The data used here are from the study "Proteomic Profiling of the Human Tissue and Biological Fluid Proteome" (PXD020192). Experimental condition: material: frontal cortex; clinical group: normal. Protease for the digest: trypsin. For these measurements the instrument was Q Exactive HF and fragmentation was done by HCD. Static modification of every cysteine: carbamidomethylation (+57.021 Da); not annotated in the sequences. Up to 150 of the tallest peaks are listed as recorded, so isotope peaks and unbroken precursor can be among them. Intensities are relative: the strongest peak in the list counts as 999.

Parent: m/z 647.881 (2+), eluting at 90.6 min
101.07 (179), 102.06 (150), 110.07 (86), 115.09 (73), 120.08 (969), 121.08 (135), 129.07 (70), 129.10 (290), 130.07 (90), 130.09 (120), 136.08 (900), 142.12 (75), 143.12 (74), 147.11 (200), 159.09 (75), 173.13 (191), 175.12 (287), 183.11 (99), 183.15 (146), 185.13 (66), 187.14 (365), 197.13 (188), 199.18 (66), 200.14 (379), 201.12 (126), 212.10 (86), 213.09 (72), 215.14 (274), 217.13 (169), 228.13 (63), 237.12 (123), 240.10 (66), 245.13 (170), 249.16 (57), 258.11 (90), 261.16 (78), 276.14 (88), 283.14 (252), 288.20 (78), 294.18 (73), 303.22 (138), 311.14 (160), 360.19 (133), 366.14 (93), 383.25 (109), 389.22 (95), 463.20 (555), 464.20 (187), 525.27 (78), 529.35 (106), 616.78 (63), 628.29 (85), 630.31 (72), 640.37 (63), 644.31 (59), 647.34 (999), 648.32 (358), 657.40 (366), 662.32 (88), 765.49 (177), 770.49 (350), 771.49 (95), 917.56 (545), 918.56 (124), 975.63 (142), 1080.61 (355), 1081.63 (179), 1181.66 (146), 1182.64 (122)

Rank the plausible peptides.
* ITYFIQQLLR - 0.99

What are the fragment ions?
mz,ion
101.07,immonium Q
120.08,immonium F
121.08,immonium F isotope
136.08,immonium Y
175.12,y1
187.14,a2
197.13,b2-H2O
215.14,b2
261.16,internal FI
283.14,internal YF-CO
288.20,y2
311.14,internal YF
360.19,b3-H2O
389.22,internal FIQ
525.27,b4
529.35,y4
640.37,y5-NH3
657.40,y5
770.49,y6
771.49,y6 isotope
917.56,y7
918.56,y7 isotope
1080.61,y8
1181.66,y9

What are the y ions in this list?
y1, y2, y4, y5, y6, y7, y8 and y9.

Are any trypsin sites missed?
Missed sites: 0.